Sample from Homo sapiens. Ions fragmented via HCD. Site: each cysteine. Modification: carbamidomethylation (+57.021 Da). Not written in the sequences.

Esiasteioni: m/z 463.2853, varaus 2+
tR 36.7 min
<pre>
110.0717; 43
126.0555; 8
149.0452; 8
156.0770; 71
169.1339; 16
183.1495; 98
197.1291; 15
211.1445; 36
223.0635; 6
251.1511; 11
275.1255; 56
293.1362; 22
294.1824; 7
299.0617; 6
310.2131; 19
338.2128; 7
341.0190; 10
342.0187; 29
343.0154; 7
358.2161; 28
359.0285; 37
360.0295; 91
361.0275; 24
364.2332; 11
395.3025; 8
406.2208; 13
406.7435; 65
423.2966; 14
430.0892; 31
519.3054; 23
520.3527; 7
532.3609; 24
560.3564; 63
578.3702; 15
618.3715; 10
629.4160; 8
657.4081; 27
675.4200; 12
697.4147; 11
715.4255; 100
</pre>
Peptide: LPPVLLHH
ID confidence: 0.99
Molecular formula: C45H72N12O9; Share of listed intensity explained: 69%; Order not fixed by the main ion series: none
Labelled peaks: {"715.4255": "y6", "183.1495": "a2", "156.0770": "y1", "406.7435": "y7 2+", "560.3564": "int. PVLLH", "275.1255": "y2-H2O", "110.0717": "H immonium", "211.1445": "b2", "358.2161": "y6 2+", "657.4081": "int. PPVLLH", "519.3054": "y4", "293.1362": "y2", "310.2131": "int. PVL", "169.1339": "int. PV-CO", "197.1291": "int. PV", "423.2966": "int. PVLL", "406.2208": "y3", "251.1511": "int. LH", "364.2332": "int. LLH", "618.3715": "y5", "294.1824": "int. PPV", "520.3527": "b5"}